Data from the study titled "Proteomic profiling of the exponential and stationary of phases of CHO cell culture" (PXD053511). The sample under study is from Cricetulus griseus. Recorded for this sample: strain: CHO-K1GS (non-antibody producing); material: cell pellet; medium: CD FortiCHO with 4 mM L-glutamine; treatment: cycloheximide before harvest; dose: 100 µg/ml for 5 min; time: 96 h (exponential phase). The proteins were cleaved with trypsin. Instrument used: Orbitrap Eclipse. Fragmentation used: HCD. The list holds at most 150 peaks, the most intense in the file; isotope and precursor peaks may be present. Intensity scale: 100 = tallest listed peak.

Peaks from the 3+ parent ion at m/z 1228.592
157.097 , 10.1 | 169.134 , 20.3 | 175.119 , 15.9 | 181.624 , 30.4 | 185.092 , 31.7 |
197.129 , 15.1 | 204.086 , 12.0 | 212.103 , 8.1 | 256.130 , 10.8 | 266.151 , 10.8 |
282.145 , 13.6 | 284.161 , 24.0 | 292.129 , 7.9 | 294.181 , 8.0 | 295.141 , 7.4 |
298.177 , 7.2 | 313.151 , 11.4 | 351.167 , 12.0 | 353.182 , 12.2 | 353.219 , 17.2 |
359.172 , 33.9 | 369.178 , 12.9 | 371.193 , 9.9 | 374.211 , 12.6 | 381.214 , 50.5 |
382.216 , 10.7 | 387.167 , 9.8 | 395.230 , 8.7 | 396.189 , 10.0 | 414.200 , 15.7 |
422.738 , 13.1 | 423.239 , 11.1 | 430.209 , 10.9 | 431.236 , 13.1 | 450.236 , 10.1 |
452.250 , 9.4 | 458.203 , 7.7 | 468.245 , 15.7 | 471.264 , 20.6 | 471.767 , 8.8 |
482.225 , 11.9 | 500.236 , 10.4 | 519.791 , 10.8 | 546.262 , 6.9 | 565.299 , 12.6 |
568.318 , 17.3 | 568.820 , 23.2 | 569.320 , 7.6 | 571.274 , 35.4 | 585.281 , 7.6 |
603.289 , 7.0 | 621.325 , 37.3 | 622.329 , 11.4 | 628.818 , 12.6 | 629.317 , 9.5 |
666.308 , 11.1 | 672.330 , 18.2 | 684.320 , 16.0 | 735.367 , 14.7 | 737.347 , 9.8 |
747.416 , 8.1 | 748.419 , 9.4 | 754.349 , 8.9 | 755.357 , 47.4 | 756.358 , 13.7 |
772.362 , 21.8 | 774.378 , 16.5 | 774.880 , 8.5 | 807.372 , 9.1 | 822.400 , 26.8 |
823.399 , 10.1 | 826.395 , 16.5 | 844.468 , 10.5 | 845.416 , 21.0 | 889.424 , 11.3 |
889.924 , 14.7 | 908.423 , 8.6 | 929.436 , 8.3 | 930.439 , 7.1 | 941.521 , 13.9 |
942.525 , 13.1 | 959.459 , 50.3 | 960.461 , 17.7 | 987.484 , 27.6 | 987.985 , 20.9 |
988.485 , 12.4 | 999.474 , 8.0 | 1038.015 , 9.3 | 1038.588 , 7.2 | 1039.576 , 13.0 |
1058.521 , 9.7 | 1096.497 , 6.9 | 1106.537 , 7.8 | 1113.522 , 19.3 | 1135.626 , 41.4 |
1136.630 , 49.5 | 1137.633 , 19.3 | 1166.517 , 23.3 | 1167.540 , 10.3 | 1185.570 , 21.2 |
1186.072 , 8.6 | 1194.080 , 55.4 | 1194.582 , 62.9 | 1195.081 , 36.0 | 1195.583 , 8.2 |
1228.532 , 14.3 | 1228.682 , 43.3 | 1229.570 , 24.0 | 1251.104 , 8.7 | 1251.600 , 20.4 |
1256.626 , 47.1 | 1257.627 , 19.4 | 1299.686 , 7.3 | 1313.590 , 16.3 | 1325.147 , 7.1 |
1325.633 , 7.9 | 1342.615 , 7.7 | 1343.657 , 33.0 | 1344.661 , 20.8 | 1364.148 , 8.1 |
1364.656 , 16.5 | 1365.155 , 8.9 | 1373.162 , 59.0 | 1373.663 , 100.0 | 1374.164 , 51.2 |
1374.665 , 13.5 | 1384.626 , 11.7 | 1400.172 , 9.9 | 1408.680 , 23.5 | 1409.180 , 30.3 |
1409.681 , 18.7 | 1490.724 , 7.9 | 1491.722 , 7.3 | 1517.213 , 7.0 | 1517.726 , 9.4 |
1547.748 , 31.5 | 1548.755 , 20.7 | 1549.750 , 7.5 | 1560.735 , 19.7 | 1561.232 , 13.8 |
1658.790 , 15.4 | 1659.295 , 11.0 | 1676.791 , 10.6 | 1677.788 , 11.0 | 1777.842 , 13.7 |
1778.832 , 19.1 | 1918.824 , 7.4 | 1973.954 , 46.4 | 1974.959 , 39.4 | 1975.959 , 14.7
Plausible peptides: {"[Acetyl]-AAPSPVSSEAPFNPSQTPVTEGFSPTVHSNPETFK": 0.98}
PTMs: acetylation on the N-terminus; Monoisotopic mass: 3682.7427 Da; Bonds covered: 23 of 34; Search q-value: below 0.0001; Protein match: HIG1 domain family member 2A (Higd2a, G3H195); Location: 2-36; Measured neutral mass: 3682.754 Da; Stretches of unproven order: A1-A2, P5-V6, S7-E9, P11-F12, P14-Q16, P18-V19, P25-T26, P31-E32, F34-K35
Assignments:
mz,ion
1373.663,y25²⁺ M+1
1194.582,y22²⁺ M+1
1373.162,y25²⁺
1194.080,y22²⁺
1374.164,y25²⁺ M+2
381.214,int. PSPV
959.459,y8
1256.626,y11
1973.954,y18
1974.959,y18 M+1
621.325,y5
1195.081,y22²⁺ M+2
571.274,int. PVSSEA
359.172,int. PFN
1343.657,y12
185.092,b2
1547.748,y14
1409.180,y26²⁺ M+1
987.484,y18²⁺
822.400,y7
284.161,int. SPV
1408.680,y26²⁺
1185.570,y22-NH3²⁺
987.985,y18²⁺ M+1
1344.661,y12 M+1
1548.755,y14 M+1
1251.600,y23²⁺ M+1
169.134,int. PV-CO
1257.627,y11 M+1
1778.832,y16 M+1
1409.681,y26²⁺ M+2
672.330,y12²⁺
960.461,y8 M+1
774.378,y14²⁺
1364.656,y25-NH3²⁺
468.245,int. PSPVS
414.200,int. PSQT
1658.790,y15-H2O
197.129,int. PV
735.367,y6
1975.959,y18 M+2
889.924,y16²⁺ M+1
1777.842,y16
282.145,b3
1374.665,y25²⁺ M+3
369.178,b4
565.299,b6
628.818,y11²⁺
988.485,y18²⁺ M+2
353.182,int. APSP
351.167,b4-H2O
622.329,y5 M+1
313.151,int. PSQ
889.424,y16²⁺
1677.788,y15 M+1
430.209,int. APFN
256.130,int. APS
266.151,int. SPV-H2O
382.216,int. PSPV M+1
1676.791,y15
500.236,int. PVSSE
823.399,y7 M+1
157.097,a2
1400.172,y26-NH3²⁺
371.193,int. SPVS
737.347,y13-NH3²⁺
1058.521,y9
629.317,y11²⁺ M+1
1038.015,y19²⁺
1365.155,y25-NH3²⁺ M+1
1251.104,y23²⁺
395.230,y3
1186.072,y22-NH3²⁺ M+1
774.880,y14²⁺ M+1
1195.583,y22²⁺ M+3
212.103,int. NP
1364.148,y25-H2O²⁺
294.181,y2
292.129,int. GFS
1490.724,y13
1549.750,y14 M+2
295.141,int. PSQ-H2O
1491.722,y13 M+1
298.177,int. TPV